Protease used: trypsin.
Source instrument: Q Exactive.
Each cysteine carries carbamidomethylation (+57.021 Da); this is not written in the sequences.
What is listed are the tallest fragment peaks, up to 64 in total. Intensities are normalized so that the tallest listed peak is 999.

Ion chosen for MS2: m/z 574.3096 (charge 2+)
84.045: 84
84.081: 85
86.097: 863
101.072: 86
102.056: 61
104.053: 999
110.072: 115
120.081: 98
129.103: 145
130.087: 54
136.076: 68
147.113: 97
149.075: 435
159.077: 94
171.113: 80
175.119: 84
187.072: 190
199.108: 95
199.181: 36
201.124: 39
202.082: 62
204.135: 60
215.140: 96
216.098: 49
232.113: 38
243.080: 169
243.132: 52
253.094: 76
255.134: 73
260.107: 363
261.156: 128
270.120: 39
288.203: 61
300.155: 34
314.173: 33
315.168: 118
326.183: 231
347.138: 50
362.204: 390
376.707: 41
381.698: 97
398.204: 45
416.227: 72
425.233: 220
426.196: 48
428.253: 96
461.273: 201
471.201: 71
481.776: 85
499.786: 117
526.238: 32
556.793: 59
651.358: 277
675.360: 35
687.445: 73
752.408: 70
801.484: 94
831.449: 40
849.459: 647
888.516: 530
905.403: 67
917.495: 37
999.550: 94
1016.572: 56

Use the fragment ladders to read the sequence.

The precursor ion (m/z 574.3096, charge 2+) has a neutral mass of 1146.605 Da.

y-ion series, C-terminus onward, starting at 19.018 (water plus a proton):
y1 147.113: +128.095 = K
y2 204.135: +57.022 = G
y3 261.156: +57.021 = G
y4 362.204: +101.048 = T
y5 461.273: +99.069 = V
y7 687.445: +226.172 = a gap consistent with L/I + L/I
y8 801.484: +114.039 = N
y9 888.516: +87.032 = S
y10 1016.572: +128.056 = Q
Subtract the last y ion from the whole peptide (MH+): 131.04 = M

b ions read from the N-terminal end; the starting point is a proton (1.007):
b2 260.107: +259.100 = possibly C(+57.02) + V, or M + Q (order not shown)
b3 347.138: +87.031 = S

What the steps support is MQSN[226.172 Da]VTGGK; they leave the rest open.

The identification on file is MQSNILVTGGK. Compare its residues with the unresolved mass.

IL accounts for the 226.172 gap (calc. 226.168).
Calculated mass 1146.607 Da; observed 1146.605 Da.

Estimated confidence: 99%
What each peak is: imm Q-17 at 84.045 | imm K-17 at 84.081 | imm L/I at 86.097 | imm Q at 101.072 | imm M at 104.053 | y1-18 at 129.103 | y1-17 at 130.087 | y1 at 147.113 | internal-TG at 159.077 | internal-VT at 201.124 | internal-SN at 202.082 | y2 at 204.135 | internal-QS at 216.098 | a2 at 232.113 | b2-17 at 243.080 | b2 at 260.107 | y3 at 261.156 | internal-SNI at 315.168 | b3 at 347.138 | y4 at 362.204 | internal-SNIL at 428.253 | y5 at 461.273 | y10-18^2+ at 499.786 | y7 at 687.445 | y8 at 801.484 | y9 at 888.516 | y10-17 at 999.550 | y10 at 1016.572